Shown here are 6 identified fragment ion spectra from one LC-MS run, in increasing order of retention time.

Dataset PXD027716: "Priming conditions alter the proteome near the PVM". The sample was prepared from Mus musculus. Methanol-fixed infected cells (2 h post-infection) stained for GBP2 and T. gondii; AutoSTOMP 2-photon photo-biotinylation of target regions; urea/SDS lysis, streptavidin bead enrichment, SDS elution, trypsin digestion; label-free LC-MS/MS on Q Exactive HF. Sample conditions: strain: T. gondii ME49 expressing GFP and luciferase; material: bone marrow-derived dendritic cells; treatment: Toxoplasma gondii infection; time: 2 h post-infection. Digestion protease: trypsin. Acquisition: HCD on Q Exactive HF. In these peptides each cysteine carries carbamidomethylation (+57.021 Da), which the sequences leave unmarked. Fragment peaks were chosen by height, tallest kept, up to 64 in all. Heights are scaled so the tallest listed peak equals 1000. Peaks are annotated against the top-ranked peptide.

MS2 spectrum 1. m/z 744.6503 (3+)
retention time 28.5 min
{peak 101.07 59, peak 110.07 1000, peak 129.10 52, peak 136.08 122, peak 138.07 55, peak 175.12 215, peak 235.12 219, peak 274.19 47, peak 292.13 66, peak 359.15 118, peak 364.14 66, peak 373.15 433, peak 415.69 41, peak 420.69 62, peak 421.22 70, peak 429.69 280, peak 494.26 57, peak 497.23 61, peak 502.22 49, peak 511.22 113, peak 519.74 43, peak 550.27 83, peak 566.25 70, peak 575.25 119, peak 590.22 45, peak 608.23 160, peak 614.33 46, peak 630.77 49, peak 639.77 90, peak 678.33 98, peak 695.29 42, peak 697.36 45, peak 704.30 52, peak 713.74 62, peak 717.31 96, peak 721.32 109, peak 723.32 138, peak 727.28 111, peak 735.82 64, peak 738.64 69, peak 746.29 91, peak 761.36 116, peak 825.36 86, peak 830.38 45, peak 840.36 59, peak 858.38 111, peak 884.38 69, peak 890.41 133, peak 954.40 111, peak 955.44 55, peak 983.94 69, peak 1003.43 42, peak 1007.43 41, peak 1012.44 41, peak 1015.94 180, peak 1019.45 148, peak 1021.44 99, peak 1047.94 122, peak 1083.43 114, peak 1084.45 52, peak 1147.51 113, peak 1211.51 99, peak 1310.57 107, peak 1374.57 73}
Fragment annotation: y_1 +R (175.12); y_2 +V (274.19); y_3 +M[+15.9949] (421.22); y_4 +E (550.27); y_5 +Q (678.33); y_6 +M[+15.9949] (825.36); y_7 +E (954.40); y_9 +QE (1211.51); y_10 +Y (1374.57); y_16 2+ (1047.94); b_2 +HP (235.12); b_5 +EED (608.23); b_6 2+ +H (373.15); b_7 +L (858.38); b_7 2+ (429.69); b_8 +Y (1021.44); b_8 2+ (511.22); b_9 2+ +Q (575.25); b_10 2+ +E (639.77); b_11 2+ +E (704.30); y_5-CH4SO (614.33); y_6-CH4SO (761.36); y_7-CH4SO (890.41); y_8-CH4SO (1019.45); y_9-CH4SO (1147.51); y_10-CH4SO (1310.57); y_11-NH3 2+ (735.82); y_16-CH4SO 2+ (1015.94); b_5-H2O (590.22); b_6-H2O (727.28); b_6-H2O 2+ (364.14); b_7-H2O (840.36); b_7-H2O 2+ (420.69); b_8-H2O (1003.43); b_8-H2O 2+ (502.22); b_9-H2O 2+ (566.25); b_10-H2O 2+ (630.77); b_11-H2O 2+ (695.29); a_7 (830.38); precursor-CH4SO 3+ (723.32); precursor-H2O 3+ (738.64); int. YQ (292.13); int. PEEDHL (721.32); Q immonium (101.07); H immonium (110.07); Y immonium (136.08)
Proposed sequence: HPEEDHLYQEEM[+15.9949]QEM[+15.9949]VR
Posterior probability: 0.99
Alternative assignments: nothing close
Matched intensity: 83% | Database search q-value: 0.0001 | Taxon: Mus musculus | Neutral mass: 2230.929 Da | Order not shown by the fragments: E3-D5

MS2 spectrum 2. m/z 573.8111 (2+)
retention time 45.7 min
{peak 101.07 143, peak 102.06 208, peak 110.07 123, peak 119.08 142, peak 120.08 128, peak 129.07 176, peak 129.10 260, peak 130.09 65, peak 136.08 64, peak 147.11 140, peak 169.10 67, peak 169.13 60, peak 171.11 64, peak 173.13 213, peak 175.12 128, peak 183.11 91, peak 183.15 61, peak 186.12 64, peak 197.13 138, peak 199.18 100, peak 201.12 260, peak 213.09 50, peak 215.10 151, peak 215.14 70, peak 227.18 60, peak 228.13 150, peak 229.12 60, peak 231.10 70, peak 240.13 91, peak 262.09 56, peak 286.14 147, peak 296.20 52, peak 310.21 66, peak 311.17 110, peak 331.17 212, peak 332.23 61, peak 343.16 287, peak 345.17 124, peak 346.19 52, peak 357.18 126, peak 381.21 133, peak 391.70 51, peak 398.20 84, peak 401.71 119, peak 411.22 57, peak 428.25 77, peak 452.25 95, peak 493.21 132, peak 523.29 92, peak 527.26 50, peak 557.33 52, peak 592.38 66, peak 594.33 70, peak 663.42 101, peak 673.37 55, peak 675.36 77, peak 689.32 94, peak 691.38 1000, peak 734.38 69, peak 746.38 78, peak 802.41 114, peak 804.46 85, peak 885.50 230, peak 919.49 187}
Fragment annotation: y_1 +K (147.11); y_3 +SF (381.21); y_4 +A (452.25); y_5 +A (523.29); y_6 +A (594.33); y_7 +P (691.38); y_7 2+ (346.19); y_8 +I (804.46); y_9 +D (919.49); b_2 +GA (129.07); b_3 +V (228.13); b_4 +D (343.16); y_1-H2O (129.10); y_1-NH3 (130.09); y_7-H2O (673.37); a_2 (101.07); int. PAA (240.13); int. AVD (286.14); int. PAAA (311.17); int. PAAAS (398.20); F immonium (120.08)
Proposed sequence: GAVDIPAAASFK
Posterior probability: 0.99
Alternative assignments: nothing close
Matched intensity: 45% | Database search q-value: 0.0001 | Taxon: Mus musculus | Neutral mass: 1145.608 Da | Order not shown by the fragments: G1-A2, S10-F11

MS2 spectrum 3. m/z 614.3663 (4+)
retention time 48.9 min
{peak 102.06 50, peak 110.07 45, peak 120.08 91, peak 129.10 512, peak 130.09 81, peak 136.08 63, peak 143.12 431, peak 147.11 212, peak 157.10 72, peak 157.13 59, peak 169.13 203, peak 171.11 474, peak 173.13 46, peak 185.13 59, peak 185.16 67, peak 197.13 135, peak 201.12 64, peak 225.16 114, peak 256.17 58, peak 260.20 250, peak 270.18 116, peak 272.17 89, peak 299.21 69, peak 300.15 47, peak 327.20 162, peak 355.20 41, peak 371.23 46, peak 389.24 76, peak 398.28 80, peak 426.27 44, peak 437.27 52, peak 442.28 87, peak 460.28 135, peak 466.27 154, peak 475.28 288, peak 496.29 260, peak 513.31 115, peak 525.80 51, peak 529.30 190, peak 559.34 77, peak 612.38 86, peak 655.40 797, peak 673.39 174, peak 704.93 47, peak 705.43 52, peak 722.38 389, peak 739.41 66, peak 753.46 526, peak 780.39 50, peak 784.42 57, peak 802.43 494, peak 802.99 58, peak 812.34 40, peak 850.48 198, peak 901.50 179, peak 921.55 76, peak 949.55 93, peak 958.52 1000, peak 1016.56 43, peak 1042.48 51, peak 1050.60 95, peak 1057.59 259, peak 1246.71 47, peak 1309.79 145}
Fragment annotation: y_1 +K (147.11); y_2 +L (260.20); y_3 +E (389.24); y_10 3+ (371.23); y_12 +PT (1309.79); y_12 2+ (655.40); y_12 3+ (437.27); y_13 2+ +V (704.93); y_14 2+ +P (753.46); y_15 2+ +V (802.99); b_4 (496.29); b_6 +PE (722.38); b_7 +K (850.48); b_8 +V (949.55); b_8 2+ (475.28); y_1-H2O (129.10); y_1-NH3 (130.09); b_8-H2O 2+ (466.27); a_8 (921.55); int. PEK (355.20); E immonium (102.06); y_13 2+ iso1 (705.43)
Proposed sequence: RIPEPEKVPVPTVVRPSALELK
Posterior probability: 0.90
Alternative assignments: nothing close
Matched intensity: 43% | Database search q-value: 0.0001 | Taxon: Mus musculus | Neutral mass: 2453.436 Da | Order not shown by the fragments: R1-E4, P5-E6, P11-T12, V13-L19
Probable second peptide in the scan: GIVGVENVAELK (2+), giving b_2 (171.11); b_3 (270.18); b_4 (327.20); b_5 (426.27); y_4 (460.28); y_5 (559.34); y_6 (673.39); y_7 (802.43); y_8 (901.50); y_9 (958.52); y_10 (1057.59)

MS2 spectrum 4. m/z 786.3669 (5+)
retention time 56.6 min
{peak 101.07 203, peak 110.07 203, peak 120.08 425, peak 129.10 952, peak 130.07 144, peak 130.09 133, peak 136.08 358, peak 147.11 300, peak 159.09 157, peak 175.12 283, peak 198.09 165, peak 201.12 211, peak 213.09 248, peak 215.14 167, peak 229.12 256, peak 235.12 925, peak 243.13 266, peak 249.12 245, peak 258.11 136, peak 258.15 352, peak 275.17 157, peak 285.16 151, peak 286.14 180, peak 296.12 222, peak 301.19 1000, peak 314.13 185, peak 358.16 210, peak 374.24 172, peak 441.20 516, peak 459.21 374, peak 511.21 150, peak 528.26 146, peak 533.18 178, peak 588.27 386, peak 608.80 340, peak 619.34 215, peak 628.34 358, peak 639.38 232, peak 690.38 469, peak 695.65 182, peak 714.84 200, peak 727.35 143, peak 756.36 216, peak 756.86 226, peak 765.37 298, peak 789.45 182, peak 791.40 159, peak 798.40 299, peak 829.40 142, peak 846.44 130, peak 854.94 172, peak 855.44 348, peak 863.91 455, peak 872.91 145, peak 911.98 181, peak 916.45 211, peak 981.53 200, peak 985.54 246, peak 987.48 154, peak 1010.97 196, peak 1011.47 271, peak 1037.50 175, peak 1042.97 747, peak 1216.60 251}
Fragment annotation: y_1 +K (147.11); y_2 +Q (275.17); y_3 +V (374.24); y_8 (916.45); y_9 +A (987.48); y_18 2+ (1042.97); y_18 3+ (695.65); b_10 (1216.60); b_10 2+ (608.80); b_12 2+ +PD (714.84); b_13 2+ +T (765.37); b_15 2+ +AG (829.40); b_16 2+ +S (872.91); y_1-H2O (129.10); y_1-NH3 (130.09); y_2-NH3 (258.15); y_18-CH4SO 2+ (1010.97); b_13-H2O 2+ (756.36); b_16-H2O 2+ (863.91); int. PDT-H2O (296.12); int. PDT (314.13); int. EDL (358.16); Q immonium (101.07); H immonium (110.07); F immonium (120.08); W immonium (159.09); b_13-H2O 2+ iso1 (756.86); y_18-CH4SO 2+ iso1 (1011.47)
Proposed sequence: KAVEFHEDLFPDTAGSVPASDAHM[+15.9949]WWAGDNQQVQK
Posterior probability: 0.90
Alternative assignments: nothing close
Matched intensity: 44% | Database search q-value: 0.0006 | Taxon: Mus musculus | Neutral mass: 3926.798 Da | Order not shown by the fragments: K1-F10, P11-D12, A14-G15, P18-W26, G28-Q32
Probable second peptide in the scan: NAVLEHM[+15.9949]EELQEQVATLTER (3+), giving y_1 (175.12); b_3 (285.16); y_5 (619.34); y_6 (690.38); y_7 (789.45)

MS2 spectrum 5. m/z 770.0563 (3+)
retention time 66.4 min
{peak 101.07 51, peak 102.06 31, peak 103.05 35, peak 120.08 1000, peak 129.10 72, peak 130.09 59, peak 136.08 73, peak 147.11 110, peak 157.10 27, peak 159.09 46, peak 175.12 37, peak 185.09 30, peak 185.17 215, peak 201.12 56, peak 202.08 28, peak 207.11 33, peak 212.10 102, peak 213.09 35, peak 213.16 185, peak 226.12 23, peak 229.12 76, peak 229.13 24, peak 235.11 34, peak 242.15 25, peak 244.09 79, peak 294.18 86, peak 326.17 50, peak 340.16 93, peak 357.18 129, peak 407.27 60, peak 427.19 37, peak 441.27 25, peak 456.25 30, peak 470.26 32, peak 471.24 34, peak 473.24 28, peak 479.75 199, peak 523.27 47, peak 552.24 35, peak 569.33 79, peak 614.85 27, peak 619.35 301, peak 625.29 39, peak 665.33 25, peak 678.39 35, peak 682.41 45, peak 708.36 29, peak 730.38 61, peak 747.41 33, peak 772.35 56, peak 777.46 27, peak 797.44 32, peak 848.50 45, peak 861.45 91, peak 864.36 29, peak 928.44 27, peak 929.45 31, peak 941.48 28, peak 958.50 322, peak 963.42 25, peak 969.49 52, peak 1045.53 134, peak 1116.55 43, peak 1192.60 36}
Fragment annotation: y_1 +K (147.11); y_2 +F (294.18); y_3 +L (407.27); y_5 +PD (619.35); y_6 +Q (747.41); y_7 +N (861.45); y_8 +P (958.50); y_8 2+ (479.75); y_9 +S (1045.53); y_9 2+ (523.27); y_10 +F (1192.60); b_2 +LV (213.16); b_4 +ID (441.27); b_5 +Q (569.33); b_6 +I (682.41); b_7 +D (797.44); y_1-H2O (129.10); y_1-NH3 (130.09); y_6-NH3 (730.38); y_8-NH3 (941.48); y_8-NH3 2+ (471.24); a_2 (185.17); int. SP-CO (157.10); int. SP (185.09); int. ID-CO (201.12); int. FS-CO (207.11); int. PN (212.10); int. PD (213.09); int. QP (226.12); int. ID (229.12); int. FS (235.11); int. QI (242.15); int. DQ (244.09); int. PDL (326.17); int. PNQ (340.16); int. IDQ (357.18); int. SPNQ (427.19); int. VIDQ (456.25); int. IDQI (470.26); int. PDLF (473.24); int. PNQPD (552.24); int. PNQPDL (665.33); Q immonium (101.07); F immonium (120.08)
Proposed sequence: LVIDQIDNGFFSPNQPDLFK as its M+1 isotope
Posterior probability: 0.90
Alternative assignments: nothing close
Matched intensity: 85% | Neutral mass: 2307.147 Da (M+1 peak) | Order not shown by the fragments: L1-V2, I3-D4, N8-F10, P16-D17
Probable second peptide in the scan: WGEAGAEYVVESTGVFTTM[+15.9949]EK (3+), giving y_5 (625.29); y_6 (772.35); b_8 (864.36); y_8 (928.44); b_9 (963.42)

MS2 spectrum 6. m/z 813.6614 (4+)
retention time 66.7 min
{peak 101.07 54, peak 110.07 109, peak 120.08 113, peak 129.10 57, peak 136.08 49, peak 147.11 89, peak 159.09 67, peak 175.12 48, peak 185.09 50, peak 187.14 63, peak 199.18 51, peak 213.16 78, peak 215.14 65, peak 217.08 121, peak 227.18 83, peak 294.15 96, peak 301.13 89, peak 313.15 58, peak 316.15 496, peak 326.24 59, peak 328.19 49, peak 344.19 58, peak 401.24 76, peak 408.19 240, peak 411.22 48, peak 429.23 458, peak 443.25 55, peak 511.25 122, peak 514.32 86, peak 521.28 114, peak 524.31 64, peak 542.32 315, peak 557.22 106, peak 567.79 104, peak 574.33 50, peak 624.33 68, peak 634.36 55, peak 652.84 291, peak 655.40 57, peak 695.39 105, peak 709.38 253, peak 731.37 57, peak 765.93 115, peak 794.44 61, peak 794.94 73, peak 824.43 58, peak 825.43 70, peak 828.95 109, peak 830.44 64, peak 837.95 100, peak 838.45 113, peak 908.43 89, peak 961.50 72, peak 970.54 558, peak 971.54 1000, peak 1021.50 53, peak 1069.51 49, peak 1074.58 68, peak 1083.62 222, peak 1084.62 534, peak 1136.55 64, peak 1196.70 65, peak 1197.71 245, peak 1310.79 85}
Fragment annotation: y_1 +K (147.11); y_2 +M[+15.9949] (294.15); y_3 +N (408.19); y_4 +I (521.28); y_5 +I (634.36); y_7 +NC (908.43); y_9 +DL (1136.55); b_2 +HY (301.13); b_8 2+ (511.25); b_9 2+ +I (567.79); b_10 2+ +L (624.33); b_11 2+ +G (652.84); b_12 2+ +I (709.38); b_13 2+ +L (765.93); b_14 2+ +G (794.44); b_15 2+ +S (837.95); y_1-H2O (129.10); y_3-CH4SO (344.19); b_15-H2O 2+ (828.95); int. PSQ (313.15); int. PSQED (557.22); Q immonium (101.07); H immonium (110.07); Y immonium (136.08); b_14 2+ iso1 (794.94); b_15 2+ iso1 (838.45)
Proposed sequence: HYLDQLNHILGILGSPSQEDLNCIINM[+15.9949]K
Posterior probability: 0.99
Alternative assignments: nothing close
Matched intensity: 32% | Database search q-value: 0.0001 | Taxon: Mus musculus | Neutral mass: 3250.616 Da | Order not shown by the fragments: H1-Y2, L3-H8, P16-E19, D20-L21, N22-C23
Probable second peptide in the scan: TDVLILPEAVQWIK (2+), giving b_2 (217.08); b_3 (316.15); b_4 (429.23); b_5 (542.32); y_4 (574.33); b_6 (655.40); y_8 (970.54); y_9 (1083.62); y_10 (1196.70)